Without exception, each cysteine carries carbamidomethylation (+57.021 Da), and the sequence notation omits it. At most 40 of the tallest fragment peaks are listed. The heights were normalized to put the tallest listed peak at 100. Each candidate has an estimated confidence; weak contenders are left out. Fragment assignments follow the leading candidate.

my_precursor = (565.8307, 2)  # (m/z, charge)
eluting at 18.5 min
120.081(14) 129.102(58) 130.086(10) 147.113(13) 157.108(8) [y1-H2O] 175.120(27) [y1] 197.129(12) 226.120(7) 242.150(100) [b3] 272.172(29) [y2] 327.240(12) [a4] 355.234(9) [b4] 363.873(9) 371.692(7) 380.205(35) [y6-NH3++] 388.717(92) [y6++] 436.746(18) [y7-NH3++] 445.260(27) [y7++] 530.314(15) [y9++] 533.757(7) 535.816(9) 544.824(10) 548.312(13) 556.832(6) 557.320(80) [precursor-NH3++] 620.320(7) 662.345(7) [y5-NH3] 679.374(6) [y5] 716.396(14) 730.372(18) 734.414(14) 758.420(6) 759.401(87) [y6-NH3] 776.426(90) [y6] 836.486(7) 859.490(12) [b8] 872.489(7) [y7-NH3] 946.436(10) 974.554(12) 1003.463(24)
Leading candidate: AGLLPNHRPR - 0.99
Mods: none | Theoretical neutral mass: 1129.6469 Da | Precursor error: -0.0 ppm | Bonds covered: 6 of 9 | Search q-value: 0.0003 | Protein match: Large ribosomal subunit protein mL66 (MRPS18A, Q9NVS2) | Taxon: Homo sapiens | Residues the ladder does not order: G2-L3, N6-R8

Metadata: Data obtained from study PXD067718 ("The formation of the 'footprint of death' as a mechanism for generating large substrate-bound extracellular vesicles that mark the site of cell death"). This one is from Homo sapiens. Cleaved with trypsin. Note that the data were acquired on Orbitrap Eclipse with HCD fragmentation.